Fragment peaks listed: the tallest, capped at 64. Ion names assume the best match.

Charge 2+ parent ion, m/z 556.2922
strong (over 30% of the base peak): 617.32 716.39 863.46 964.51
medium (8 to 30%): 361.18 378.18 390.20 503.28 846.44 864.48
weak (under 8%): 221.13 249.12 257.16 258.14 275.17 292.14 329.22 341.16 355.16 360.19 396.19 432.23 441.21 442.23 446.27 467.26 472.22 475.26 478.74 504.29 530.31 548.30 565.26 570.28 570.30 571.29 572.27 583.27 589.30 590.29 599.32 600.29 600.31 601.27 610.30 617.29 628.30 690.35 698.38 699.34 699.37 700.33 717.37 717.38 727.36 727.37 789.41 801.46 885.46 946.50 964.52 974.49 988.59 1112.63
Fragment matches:
275.17  y2 +QK
390.20  y3 +D
503.28  y4 +L
617.32  y5 +N
716.39  y6 +V
863.46  y7 +F
432.23  y7^2
964.51  y8 +T
249.12  b2 +FT
396.19  b3 +F
258.14  y2-NH3
599.32  y5-H2O
600.31  y5-NH3
698.38  y6-H2O
699.37  y6-NH3
846.44  y7-NH3
946.50  y8-H2O
378.18  b3-H2O
221.13  a2
361.18  internal FVN
442.23  internal VNLD
Top candidate: FTFVNLDQK
Probability correct: 0.99
Formula: C52H78N12O15
Calculated monoisotopic mass: 1110.5710 Da
Observed mass: 1110.570 Da

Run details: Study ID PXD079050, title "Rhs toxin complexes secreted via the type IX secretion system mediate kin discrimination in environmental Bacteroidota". Origin (species): Chryseobacterium nematophagum. Conditions of this sample: material: culture supernatant (secreted proteins); genotype: wild type; time: overnight culture; extract: TCA precipitation. Digestion enzyme: trypsin. The data come from timsTOF HT.